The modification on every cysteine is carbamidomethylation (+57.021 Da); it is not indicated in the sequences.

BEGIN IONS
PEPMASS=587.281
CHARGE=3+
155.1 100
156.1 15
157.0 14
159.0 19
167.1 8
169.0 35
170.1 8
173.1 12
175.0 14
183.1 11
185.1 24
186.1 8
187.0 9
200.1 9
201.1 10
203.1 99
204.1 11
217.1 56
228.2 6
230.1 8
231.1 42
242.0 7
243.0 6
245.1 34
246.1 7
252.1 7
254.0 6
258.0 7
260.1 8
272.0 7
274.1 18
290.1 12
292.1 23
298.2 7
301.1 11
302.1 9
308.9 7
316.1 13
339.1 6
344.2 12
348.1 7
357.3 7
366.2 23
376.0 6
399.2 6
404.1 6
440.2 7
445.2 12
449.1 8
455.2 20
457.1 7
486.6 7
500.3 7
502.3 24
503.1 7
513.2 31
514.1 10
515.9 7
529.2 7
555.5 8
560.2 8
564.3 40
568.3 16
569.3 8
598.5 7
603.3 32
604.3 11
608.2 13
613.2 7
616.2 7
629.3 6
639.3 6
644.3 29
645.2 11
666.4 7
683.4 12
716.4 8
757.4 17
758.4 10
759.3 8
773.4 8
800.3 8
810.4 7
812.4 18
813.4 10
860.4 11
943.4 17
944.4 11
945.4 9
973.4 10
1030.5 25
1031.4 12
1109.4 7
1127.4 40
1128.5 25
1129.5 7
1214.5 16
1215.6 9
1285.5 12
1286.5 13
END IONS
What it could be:
  VMLMASPSMEDLYHK[+8.0142] (99%)
Elemental formula: C70[13C]6H122N16[15N]2O23S3; Calculated monoisotopic mass: 1758.8234 Da; Backbone bonds with an ion: 13 of 14; Protein's organism: Homo sapiens; Residues whose order the peaks leave open: V1-M2
Assigned peaks: 155.1 -> y1 | 203.1 -> a2 | 231.1 -> b2 | 564.3 -> y9++ | 1127.4 -> y9 | 644.3 -> b12-H2O++ | 1128.5 -> y9 isotope | 1030.5 -> y8 | 292.1 -> y2 | 455.2 -> y3 | 274.1 -> y2-H2O | 812.4 -> y6 | 943.4 -> y7 | 1214.5 -> y10 | 568.3 -> y4 | 608.2 -> y10++ | 316.1 -> a3 | 1031.4 -> y8 isotope | 683.4 -> y5 | 1285.5 -> y11 | 344.2 -> b3 | 944.4 -> y7 isotope | 813.4 -> y6 isotope | 1215.6 -> y10 isotope | 569.3 -> y4 isotope | 515.9 -> y8++ | 666.4 -> y5-NH3 | 457.1 -> b4-H2O | 228.2 -> y3++

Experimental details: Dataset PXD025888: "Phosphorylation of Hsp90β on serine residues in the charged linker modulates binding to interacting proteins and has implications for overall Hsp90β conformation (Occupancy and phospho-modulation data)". In terms of species, the sample is from Homo sapiens. Instrument | Orbitrap Fusion. Fragment tolerance: 0.5 m/z.